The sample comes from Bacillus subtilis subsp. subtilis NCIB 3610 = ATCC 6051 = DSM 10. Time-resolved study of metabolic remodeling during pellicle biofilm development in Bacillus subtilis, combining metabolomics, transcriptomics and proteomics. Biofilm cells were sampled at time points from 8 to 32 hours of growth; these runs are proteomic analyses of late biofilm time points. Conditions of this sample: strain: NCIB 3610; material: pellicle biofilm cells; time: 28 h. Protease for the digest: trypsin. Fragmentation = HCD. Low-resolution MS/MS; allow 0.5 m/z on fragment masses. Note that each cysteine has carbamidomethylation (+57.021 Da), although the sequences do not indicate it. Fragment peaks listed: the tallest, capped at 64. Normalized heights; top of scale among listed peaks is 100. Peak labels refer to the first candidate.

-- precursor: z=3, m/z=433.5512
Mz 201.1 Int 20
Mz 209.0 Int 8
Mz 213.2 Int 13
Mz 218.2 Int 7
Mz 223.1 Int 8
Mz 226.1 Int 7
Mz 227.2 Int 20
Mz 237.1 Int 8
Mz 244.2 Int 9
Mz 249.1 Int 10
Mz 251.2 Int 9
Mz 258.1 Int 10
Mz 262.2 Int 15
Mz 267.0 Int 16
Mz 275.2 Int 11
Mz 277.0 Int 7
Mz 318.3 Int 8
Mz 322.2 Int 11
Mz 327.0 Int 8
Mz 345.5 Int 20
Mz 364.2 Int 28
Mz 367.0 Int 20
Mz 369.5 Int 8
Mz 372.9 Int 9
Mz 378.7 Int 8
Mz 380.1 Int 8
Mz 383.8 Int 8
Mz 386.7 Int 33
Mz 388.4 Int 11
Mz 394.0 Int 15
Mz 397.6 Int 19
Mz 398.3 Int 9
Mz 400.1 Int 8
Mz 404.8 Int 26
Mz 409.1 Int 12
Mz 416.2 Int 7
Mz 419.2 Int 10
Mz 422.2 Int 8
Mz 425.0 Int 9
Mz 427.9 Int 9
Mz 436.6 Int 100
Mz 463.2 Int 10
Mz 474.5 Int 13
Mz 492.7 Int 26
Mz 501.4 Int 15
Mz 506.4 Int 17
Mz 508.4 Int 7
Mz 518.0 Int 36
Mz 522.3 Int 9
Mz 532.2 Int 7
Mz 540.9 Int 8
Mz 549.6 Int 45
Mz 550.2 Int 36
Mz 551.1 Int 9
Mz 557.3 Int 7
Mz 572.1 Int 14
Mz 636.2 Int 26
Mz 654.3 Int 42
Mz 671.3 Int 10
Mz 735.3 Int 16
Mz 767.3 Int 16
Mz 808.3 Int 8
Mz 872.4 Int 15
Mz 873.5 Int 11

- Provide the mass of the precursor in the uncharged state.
  A neutral mass of 1297.632 Da follows from (m/z − 1.00728) × 3.

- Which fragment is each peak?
  y3 +M(ox)DK 409.1
y4 +L 522.3
y5 +N 636.2
y6 +V 735.3
y7 +H 872.4
y7(2+) 436.6
y8(2+) +E 501.4
y9(2+) +P 549.6
b2 +SL 201.1
b7-18(2+) 380.1

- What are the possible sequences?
  SLPEHVNLM(ox)DK [99%]

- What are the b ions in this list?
  b2.

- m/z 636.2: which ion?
  Peak m/z 636.2 -> y5: the last 5 residues (NLMDK), charge 1+.